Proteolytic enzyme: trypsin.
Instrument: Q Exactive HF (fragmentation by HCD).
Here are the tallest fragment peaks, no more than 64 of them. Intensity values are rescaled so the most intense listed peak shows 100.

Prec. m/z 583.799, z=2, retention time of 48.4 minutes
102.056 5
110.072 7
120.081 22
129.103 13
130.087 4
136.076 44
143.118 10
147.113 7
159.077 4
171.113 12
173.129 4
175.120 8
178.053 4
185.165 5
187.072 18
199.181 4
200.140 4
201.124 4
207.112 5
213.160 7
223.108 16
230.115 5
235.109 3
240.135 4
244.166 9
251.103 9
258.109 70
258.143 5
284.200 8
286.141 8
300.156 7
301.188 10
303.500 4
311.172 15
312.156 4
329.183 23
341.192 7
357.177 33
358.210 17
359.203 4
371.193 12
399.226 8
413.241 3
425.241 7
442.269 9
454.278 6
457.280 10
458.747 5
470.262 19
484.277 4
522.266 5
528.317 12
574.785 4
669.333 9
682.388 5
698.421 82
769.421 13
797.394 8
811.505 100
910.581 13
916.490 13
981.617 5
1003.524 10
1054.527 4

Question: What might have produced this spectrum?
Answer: YSFSDIIGHK
Conf.: 0.99
Not ruled out: nothing close

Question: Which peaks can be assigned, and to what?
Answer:
147.113: y(1)
341.192: y(3)
454.278: y(4)
682.388: y(6)
769.421: y(7)
916.490: y(8)
458.747: y(8)^2
1003.524: y(9)
251.103: b(2)
129.103: y(1)-18
130.087: y(1)-17
223.108: a(2)
574.785: precursor-18^2
284.200: internal-IIG
399.226: internal-DIIG
110.072: imm. H
120.081: imm. F
136.076: imm. Y
Probable co-eluting peptide: ADAVLLGAVGGPK/2 at m/z 584.34, with b(2) 187.072, y(2) 244.166, b(3) 258.109, y(3) 301.188, b(4) 357.177, y(4) 358.210, y(5) 457.280, b(5) 470.262, y(6) 528.317, y(8) 698.421, y(9) 811.505, y(11) 981.617